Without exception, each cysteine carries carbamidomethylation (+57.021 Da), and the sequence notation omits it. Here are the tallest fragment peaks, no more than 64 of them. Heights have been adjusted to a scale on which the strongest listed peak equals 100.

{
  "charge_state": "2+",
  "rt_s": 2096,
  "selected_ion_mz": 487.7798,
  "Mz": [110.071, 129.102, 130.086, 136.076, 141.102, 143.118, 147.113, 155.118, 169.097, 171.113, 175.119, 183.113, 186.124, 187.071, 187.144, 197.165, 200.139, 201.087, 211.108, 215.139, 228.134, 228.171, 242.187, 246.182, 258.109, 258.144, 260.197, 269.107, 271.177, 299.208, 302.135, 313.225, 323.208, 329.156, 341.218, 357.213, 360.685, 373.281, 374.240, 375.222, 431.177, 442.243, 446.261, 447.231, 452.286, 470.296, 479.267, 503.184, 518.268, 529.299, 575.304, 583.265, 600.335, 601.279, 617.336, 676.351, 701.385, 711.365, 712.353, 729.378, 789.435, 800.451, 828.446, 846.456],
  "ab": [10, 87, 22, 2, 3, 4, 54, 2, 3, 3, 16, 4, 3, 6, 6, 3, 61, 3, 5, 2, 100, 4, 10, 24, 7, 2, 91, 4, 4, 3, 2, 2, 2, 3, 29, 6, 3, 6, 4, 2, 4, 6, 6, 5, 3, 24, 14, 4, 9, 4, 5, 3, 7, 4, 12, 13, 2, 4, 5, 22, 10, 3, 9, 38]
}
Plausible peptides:
1. KGLTEAEVK, probability 99%
Mods: none
Chemical formula: C42H75N11O15
Calculated mass: 973.5444 Da
Precursor error: +0.7 ppm
Matched intensity: 43%
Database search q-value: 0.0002
Measured neutral mass: 973.545 Da
Annotation: y1 = 147.113, y2 = 246.182, y3 = 375.222, y4 = 446.261, y5 = 575.304, y6 = 676.351, y7 = 789.435, y8 = 846.456, b2 = 186.124, b3 = 299.208, b5 = 529.299, b6 = 600.335, b7 = 729.378, b8 = 828.446, y1-H2O = 129.102, y1-NH3 = 130.086, y2-H2O = 228.171, y3-H2O = 357.213, b2-NH3 = 169.097, b7-H2O = 711.365, b7-NH3 = 712.353, a7 = 701.385, a8 = 800.451, p-NH3^2 = 479.267, int TEA = 302.135, int TEAE = 431.177

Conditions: Proteolytic enzyme: trypsin. MS2 spectra: HCD, acquired on Orbitrap Exploris 480.